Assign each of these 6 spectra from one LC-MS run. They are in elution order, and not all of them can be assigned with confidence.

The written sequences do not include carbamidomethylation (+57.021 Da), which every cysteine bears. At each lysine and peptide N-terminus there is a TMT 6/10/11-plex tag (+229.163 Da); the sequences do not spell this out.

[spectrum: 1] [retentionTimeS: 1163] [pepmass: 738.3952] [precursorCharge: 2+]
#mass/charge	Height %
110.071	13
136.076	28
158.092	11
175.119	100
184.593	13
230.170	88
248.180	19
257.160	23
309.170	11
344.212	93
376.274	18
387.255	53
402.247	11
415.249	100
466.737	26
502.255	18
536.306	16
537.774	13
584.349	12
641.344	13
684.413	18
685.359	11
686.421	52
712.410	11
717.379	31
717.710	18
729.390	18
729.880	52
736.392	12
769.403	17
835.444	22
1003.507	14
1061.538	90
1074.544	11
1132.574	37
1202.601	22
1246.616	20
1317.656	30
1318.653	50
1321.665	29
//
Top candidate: NAPEQYAAGAVR - 0.99
Modifications: only the fixed ones
Precursor mass error: +1.8 ppm
Specificity: one end was not made by the enzyme
Stretches of unproven order: P3-E4, Y6-A7, G9-A10
Fragment matches:
175.119,y1
402.247,y4
835.444,y8
1061.538,y10
1132.574,y11
344.212,b1
415.249,b2
641.344,b4
769.403,b5
1003.507,b7
1074.544,b8
1202.601,b10
158.092,y1-NH3
257.160,y2-NH3
387.255,a2
729.390,precursor-H2O²⁺
729.880,precursor-NH3²⁺
136.076,immonium Y
230.170,intact tag

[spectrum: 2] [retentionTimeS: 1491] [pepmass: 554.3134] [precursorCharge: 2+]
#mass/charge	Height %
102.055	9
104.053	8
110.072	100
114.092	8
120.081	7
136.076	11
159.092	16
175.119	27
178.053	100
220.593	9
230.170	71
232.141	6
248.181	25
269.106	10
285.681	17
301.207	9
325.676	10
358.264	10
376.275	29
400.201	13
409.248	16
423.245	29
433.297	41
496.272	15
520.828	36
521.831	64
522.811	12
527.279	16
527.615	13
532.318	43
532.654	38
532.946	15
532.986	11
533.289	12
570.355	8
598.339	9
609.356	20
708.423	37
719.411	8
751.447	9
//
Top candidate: no reliable match

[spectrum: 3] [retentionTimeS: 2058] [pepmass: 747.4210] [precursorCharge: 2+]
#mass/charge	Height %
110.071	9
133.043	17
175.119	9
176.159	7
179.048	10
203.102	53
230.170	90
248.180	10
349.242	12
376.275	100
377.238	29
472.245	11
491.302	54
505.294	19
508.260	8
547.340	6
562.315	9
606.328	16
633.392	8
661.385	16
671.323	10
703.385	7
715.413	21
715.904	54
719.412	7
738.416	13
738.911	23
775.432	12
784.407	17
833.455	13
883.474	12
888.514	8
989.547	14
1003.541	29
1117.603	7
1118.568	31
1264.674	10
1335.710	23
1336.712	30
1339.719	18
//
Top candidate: FQGVNIN(+0.98)DK - 0.99
Modifications: deamidation on N7
Precursor mass error: -1.1 ppm
Stretches of unproven order: none
Fragment matches:
376.275,y1
491.302,y2
606.328,y3
719.412,y4
833.455,y5
989.547,y7
1117.603,y8
377.238,b1
505.294,b2
562.315,b3
661.385,b4
775.432,b5
888.514,b6
1003.541,b7
1118.568,b8
349.242,a1
633.392,a4
738.416,precursor-H2O²⁺
738.911,precursor-NH3²⁺
230.170,intact tag

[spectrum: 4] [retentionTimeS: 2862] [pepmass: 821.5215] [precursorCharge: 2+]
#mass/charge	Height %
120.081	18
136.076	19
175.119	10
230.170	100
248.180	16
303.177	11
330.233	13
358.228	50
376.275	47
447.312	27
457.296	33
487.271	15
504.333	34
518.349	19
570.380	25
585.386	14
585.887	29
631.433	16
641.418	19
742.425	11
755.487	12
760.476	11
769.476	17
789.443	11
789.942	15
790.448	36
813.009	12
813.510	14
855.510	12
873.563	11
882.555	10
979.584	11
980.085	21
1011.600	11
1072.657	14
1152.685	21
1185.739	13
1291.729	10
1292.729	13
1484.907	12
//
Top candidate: QVLAQLELAAK - 0.99
Modifications: only the fixed ones
Precursor mass error: +3.3 ppm
Specificity: one end was not made by the enzyme
Stretches of unproven order: none
Fragment matches:
376.275,y1
447.312,y2
518.349,y3
631.433,y4
760.476,y5
873.563,y6
1072.657,y8
1185.739,y9
358.228,b1
457.296,b2
570.380,b3
641.418,b4
769.476,b5
882.555,b6
1011.600,b7
330.233,a1
813.009,precursor-NH3²⁺
230.170,intact tag
813.510,precursor-NH3²⁺ iso1

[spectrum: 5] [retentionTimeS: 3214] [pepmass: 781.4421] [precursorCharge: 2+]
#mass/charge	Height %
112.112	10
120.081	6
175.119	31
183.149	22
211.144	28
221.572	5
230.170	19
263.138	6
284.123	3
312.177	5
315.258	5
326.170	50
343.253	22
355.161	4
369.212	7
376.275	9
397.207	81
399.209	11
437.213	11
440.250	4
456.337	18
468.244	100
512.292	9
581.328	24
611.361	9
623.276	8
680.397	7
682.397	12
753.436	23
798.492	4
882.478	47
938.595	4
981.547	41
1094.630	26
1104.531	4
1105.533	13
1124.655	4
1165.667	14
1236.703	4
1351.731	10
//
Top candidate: LLPVLGDADFDR via the M+2 peak - 0.60
Fragment matches:
175.119,y1
437.213,y3
623.276,y5
1104.531,y10
343.253,b1
456.337,b2
315.258,a1
120.081,immonium F
230.170,intact tag
1105.533,y10 iso1

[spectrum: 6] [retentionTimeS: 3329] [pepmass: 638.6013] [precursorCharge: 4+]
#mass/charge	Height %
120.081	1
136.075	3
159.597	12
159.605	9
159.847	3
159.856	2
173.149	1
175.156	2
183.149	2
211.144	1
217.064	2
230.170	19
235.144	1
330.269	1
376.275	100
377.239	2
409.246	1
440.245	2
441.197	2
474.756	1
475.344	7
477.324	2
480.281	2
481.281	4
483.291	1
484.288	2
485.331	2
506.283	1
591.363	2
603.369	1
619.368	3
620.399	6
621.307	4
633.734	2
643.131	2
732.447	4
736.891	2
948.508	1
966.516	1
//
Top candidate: LFEIM(+15.99)SIPLN(+0.98)DIAEQNTK - 0.60; or LFEIM(+15.99)SIPLNDIAEQ(+0.98)NTK - 0.10
These differ only in where the modification sits.
Fragment matches, taking the likeliest candidate:
376.275,y1
477.324,y2
591.363,y3
736.891,y11²⁺
619.368,b3
732.447,b4
966.516,b6
948.508,b6-H2O
183.149,internal IP-CO
211.144,internal IP
441.197,internal PLN(+0.98)D
120.081,immonium F
230.170,intact tag

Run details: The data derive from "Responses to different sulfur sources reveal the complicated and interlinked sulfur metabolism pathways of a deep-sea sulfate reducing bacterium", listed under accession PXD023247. The specimen is from Oceanidesulfovibrio marinus. Cells lysed by sonication in 8 M urea; reduced, alkylated, trypsin digested; TMT labelled, pooled; high-pH reverse-phase fractionation; nanoLC-MS/MS on Q Exactive Plus, NSI positive mode, data-dependent acquisition. Recorded for this sample: run type: fraction series; strain: CS1; material: cells. The protease here was trypsin. MS/MS on Q Exactive Plus, fragmentation by HCD.